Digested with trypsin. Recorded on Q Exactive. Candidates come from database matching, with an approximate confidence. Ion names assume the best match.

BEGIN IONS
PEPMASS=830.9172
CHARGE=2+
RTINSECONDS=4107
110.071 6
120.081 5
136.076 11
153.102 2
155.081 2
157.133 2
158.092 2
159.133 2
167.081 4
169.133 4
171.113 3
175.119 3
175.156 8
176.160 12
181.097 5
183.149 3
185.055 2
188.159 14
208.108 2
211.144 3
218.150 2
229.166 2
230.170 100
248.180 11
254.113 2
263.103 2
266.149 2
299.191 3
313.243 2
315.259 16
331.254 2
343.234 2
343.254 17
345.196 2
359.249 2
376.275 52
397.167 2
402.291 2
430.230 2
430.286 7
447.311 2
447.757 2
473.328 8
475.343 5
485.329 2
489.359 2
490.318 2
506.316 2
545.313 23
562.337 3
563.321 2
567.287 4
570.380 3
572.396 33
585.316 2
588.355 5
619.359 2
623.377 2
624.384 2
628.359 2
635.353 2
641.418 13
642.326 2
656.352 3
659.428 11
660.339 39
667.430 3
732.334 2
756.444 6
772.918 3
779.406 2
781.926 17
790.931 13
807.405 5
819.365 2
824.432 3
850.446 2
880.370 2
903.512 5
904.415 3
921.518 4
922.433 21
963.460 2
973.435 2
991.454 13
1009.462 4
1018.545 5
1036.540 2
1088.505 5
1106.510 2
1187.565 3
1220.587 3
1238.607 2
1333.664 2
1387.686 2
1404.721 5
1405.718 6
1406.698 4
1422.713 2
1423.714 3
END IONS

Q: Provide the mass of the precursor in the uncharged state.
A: 1659.820 Da, from (m/z − 1.00728) × 2.

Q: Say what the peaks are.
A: 376.275 is y1; 475.343 is y2; 572.396 is y3; 343.254 is b1; 430.286 is b2; 545.313 is b3; 660.339 is b4; 807.405 is b5; 922.433 is b6; 359.249 is y1-NH3; 641.418 is y4-H3PO4; 756.444 is y5-H3PO4; 903.512 is y6-H3PO4; 1018.545 is y7-H3PO4; 567.287 is y8-H3PO4²⁺; 1220.587 is y9-H3PO4; 642.326 is b4-H2O; 991.454 is b7-H3PO4; 1088.505 is b8-H3PO4; 315.259 is a1; 402.291 is a2; 781.926 is precursor-H3PO4²⁺; 263.103 is internal DF; 120.081 is immonium F; 230.170 is intact tag

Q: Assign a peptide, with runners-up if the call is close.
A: [TMT6plex]-LSDDFDS[Phospho]PVK[TMT6plex]
Assignment confidence: confident, 99%

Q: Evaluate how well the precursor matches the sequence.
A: The deviation from the calculated m/z of 830.9154 is +2.2 ppm.